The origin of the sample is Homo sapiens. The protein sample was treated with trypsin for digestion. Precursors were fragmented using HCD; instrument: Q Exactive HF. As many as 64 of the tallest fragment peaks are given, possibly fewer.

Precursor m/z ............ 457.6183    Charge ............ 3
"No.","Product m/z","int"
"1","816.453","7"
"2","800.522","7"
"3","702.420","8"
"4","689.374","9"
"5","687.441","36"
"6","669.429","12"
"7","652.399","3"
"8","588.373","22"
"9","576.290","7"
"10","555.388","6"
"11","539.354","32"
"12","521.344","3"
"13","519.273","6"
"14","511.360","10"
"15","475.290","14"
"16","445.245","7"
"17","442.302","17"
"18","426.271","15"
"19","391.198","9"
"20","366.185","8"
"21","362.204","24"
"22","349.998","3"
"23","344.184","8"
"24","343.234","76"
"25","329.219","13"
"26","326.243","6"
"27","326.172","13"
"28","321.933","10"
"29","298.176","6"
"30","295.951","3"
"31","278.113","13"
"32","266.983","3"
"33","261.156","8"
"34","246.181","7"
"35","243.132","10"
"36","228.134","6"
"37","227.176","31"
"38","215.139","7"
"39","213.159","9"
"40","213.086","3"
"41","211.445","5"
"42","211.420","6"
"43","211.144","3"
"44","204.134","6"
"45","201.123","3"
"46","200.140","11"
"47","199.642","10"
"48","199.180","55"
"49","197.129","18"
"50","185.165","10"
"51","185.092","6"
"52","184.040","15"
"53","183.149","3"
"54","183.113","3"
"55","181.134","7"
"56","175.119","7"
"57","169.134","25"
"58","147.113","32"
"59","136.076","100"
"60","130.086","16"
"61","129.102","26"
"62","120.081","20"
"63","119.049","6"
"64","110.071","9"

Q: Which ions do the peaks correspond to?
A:
147.11 → y1 +K
246.18 → y2 +V
343.23 → y3 +P
442.30 → y4 +V
555.39 → y5 +L
669.43 → y6 +N
329.22 → b3 +KLS
426.27 → b4 +P
539.35 → b5 +I
702.42 → b6 +Y
129.10 → y1-H2O
130.09 → y1-NH3
652.40 → y6-NH3
521.34 → b5-H2O
511.36 → a5
298.18 → LSP internal
391.20 → IYN internal
136.08 → immonium Y

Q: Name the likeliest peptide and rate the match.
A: KLSPIYNLVPVK
Posterior probability: 99%
Runners-up: n/a

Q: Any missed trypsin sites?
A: Count: 1. Location: after K1.

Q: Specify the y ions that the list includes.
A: y1, y2, y3, y4, y5 and y6.